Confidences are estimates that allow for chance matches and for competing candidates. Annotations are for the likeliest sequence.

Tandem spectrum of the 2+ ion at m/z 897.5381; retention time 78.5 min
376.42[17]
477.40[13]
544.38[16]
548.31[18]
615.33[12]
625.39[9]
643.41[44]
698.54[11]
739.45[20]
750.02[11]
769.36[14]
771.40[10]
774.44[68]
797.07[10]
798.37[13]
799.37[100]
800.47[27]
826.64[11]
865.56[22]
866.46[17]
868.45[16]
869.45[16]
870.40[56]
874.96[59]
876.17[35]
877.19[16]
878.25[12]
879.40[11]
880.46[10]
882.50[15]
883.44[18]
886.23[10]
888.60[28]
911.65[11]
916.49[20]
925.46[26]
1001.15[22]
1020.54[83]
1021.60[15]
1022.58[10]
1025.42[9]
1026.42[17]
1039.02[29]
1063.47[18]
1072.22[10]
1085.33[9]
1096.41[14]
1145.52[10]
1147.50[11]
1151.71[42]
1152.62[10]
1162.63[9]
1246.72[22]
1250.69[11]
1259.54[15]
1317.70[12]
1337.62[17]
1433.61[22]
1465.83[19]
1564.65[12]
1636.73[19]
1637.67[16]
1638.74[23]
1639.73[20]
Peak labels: 376.42 = y1 +K(tmt), 477.40 = y2 +T, 548.31 = y3 +A, 1020.54 = y7, 1151.71 = y8 +M, 1250.69 = y9 +V, 1465.83 = y11 +QS, 544.38 = b3 +(tmt)-VQS, 643.41 = b4 +V, 774.44 = b5 +M, 1147.50 = b8 +PYL, 1246.72 = b9 +V, 1317.70 = b10 +A, 625.39 = b4-H2O, 615.33 = a4, 888.60 = parent-H2O 2+, 1021.60 = y7 iso1, 1152.62 = y8 iso1
Proposed peptide: (tmt)-VQSVMPYLVATK(tmt)
Estimated confidence: 99%
PTMs: a TMT 6/10/11-plex tag on the N-terminus and a TMT 6/10/11-plex tag on K12
Molecular formula: C77[13C]8H142N16[15N]2O21S
Monoisotopic mass: 1793.0527 Da
Explained intensity: 33%
Backbone bonds with an ion: 8 of 11
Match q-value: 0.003
Cleavage: one end was not made by the enzyme
Residues whose order the peaks leave open: Q2-S3, P6-L8

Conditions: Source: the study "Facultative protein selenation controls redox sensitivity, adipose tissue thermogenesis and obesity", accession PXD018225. The specimen is from Mus musculus. Digestion protease: trypsin. Mass spectrometer LTQ Orbitrap Velos, fragmentation CID. Low-resolution MS/MS; allow 0.5 m/z on fragment masses.